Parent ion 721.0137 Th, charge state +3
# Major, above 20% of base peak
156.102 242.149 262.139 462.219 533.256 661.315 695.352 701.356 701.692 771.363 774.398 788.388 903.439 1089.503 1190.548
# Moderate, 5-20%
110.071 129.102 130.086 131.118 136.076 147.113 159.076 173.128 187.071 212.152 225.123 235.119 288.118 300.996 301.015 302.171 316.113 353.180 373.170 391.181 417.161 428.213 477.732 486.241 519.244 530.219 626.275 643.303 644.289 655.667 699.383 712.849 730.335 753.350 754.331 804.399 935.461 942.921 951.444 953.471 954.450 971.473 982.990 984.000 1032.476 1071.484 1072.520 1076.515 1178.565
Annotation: y1 (147.113); y2 (262.139); y3 (391.181); y4 (462.219); y5 (533.256); y6 (661.315); y7 (774.398); y8 (903.439); y9 (1032.476); y10 (1089.503); y11 (1190.548); b2 (242.149); b4 (428.213); b6 (643.303); b7 (771.363); b8 (971.473); b8^2 (486.241); b9 (1072.520); y1-H2O (129.102); y1-NH3 (130.086); y3-H2O (373.170); y6-NH3 (644.289); y10-H2O (1071.484); y17-H2O^2 (951.444); b2-NH3 (225.123); b6-NH3 (626.275); b7-H2O (753.350); b7-NH3 (754.331); b8-H2O (953.471); b8-NH3 (954.450); b8-NH3^2 (477.732); internal TG (159.076); internal GE (187.071); internal GET (288.118); internal K[Lactyl]T (302.171); internal GEE (316.113); internal TGEE (417.161)
Possible identities:
* LQGETNQK[Lactyl]TGEELQAAEDK: very likely, 90%
Modified residues: lactylation on K8
Explained intensity: 63%
Bonds covered: 15 of 18
Precursor neutral mass: 2160.019 Da
Stretches of unproven order: L1-Q2, G3-E4, T5-N6

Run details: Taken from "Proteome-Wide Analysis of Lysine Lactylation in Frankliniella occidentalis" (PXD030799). Organism: Frankliniella sp. BIOUG14947-G11. Sample conditions: material: whole insect; extract: anti-lactyllysine immunoaffinity enrichment. Protease for the digest: trypsin. Mass spectrometer: Q Exactive HF. Fragmentation method: HCD.